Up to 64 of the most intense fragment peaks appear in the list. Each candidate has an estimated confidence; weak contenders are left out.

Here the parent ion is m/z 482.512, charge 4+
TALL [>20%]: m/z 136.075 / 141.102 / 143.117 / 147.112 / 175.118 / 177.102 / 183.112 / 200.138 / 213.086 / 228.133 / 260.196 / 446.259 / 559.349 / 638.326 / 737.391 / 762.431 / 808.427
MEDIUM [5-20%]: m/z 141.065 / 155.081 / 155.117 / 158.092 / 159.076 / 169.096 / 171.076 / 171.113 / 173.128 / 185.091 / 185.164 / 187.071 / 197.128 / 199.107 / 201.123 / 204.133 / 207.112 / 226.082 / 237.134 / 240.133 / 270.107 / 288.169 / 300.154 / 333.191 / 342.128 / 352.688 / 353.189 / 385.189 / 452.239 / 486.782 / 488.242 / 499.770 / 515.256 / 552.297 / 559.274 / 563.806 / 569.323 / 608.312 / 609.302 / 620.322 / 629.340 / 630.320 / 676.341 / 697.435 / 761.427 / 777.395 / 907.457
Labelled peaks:
* 446.259 = y4
* 177.102 = a1
* 260.196 = y2
* 147.112 = y1
* 559.349 = y5
* 333.191 = b2
* 300.154 = int. PTT
* 569.323 = b4
* 452.239 = b3-H2O
* 620.322 = b10 2+
* 158.092 = b2-H2O 2+
Sequence: (cam)-FKHVKPTTENEIGEIK
Probability: 0.15
Other possibilities: FKH(cam)VKPTTENEIGEIK (0.15); FK(cam)HVKPTTENEIGEIK (0.05)
Localization is not certain.

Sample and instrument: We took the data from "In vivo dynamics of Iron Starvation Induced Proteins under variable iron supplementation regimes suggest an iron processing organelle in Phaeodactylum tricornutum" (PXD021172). Species of origin: Phaeodactylum tricornutum. The sample: material: cells. Protease used: trypsin. Acquisition was done on Q Exactive Plus.